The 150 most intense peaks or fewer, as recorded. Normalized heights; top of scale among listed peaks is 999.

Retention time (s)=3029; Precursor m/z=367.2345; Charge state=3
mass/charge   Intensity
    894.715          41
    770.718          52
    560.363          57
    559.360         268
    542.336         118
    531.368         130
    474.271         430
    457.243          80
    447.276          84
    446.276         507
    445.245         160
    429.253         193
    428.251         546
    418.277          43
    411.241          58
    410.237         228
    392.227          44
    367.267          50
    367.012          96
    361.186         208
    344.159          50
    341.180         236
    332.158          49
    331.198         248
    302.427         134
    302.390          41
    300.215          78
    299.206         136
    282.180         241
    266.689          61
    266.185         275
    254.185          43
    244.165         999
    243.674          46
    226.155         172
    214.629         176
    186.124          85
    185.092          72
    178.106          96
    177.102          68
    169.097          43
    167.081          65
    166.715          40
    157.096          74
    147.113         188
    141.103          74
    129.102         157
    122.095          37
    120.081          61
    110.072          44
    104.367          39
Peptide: LK[Carbamidomethyl]FIIPSPK
Estimated confidence: possible, 60%
Competing matches: [Carbamidomethyl]-LKFIIPSPK (unlikely, 15%)
Observed mass: 1098.682 Da
Ions assigned, taking the likeliest candidate: 244.165 = y2, 428.251 = y4, 446.276 = b3, 559.360 = b4, 331.198 = y3, 282.180 = b2-NH3, 410.237 = y4-H2O, 429.253 = y4+i, 147.113 = y1, 214.629 = y4^2, 226.155 = y2-H2O, 129.102 = y1-H2O, 299.206 = b2, 531.368 = a4, 542.336 = b4-NH3, 447.276 = b3+i, 141.103 = b2-H2O^2, 157.096 = y3-H2O^2, 185.092 = int. PS, 167.081 = int. PS-H2O, 120.081 = imm(F), 411.241 = y4-H2O+i, 560.363 = b4+i, 418.277 = a3

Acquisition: The sample comes from Homo sapiens. The study profiles the synovial fluid proteome of patients with late-stage knee osteoarthritis (arthroplasty), early knee osteoarthritis (arthroscopy for degenerative meniscal tear) and deceased controls without knee osteoarthritis. It examines differential expression and protein co-expression across the groups. Samples were measured mainly by data-independent acquisition, with some data-dependent runs. Conditions of this sample: material: synovial fluid; clinical group: knee osteoarthritis. Digestion: trypsin. Instrument and fragmentation method: Q Exactive HF-X, HCD.